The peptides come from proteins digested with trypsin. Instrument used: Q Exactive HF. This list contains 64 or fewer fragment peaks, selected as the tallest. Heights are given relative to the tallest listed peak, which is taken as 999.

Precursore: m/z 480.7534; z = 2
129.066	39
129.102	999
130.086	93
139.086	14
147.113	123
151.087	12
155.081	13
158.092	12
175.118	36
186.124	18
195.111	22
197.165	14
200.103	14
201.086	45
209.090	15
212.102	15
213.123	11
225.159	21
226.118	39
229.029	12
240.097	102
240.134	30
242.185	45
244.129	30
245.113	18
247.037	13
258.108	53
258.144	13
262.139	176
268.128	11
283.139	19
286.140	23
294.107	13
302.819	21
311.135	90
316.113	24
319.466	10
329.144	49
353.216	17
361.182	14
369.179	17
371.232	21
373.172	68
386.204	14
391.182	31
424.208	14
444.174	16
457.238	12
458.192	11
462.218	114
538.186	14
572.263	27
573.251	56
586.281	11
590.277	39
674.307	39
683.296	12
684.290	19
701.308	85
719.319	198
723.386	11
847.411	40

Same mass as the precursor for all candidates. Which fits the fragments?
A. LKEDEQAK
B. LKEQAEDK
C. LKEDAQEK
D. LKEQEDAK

B
In terms of matched b and y ions, the counts are 7 for A, 10 for B, 7 for C and 8 for D.

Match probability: 0.99
Identified fragments:
  129.102 y1-H2O
  130.086 y1-NH3
  147.113 y1
  225.159 b2-NH3
  242.185 b2
  244.129 y2-H2O
  245.113 y2-NH3
  262.139 y2
  311.135 internal-EQA-H2O
  316.113 internal-AED
  329.144 internal-EQA
  353.216 b3-H2O
  371.232 b3
  373.172 y3-H2O
  386.204 internal-KEQ
  391.182 y3
  424.208 y7^2
  444.174 internal-QAED
  457.238 internal-KEQA
  462.218 y4
  572.263 y5-H2O
  573.251 y5-NH3
  590.277 y5
  701.308 y6-H2O
  719.319 y6
  847.411 y7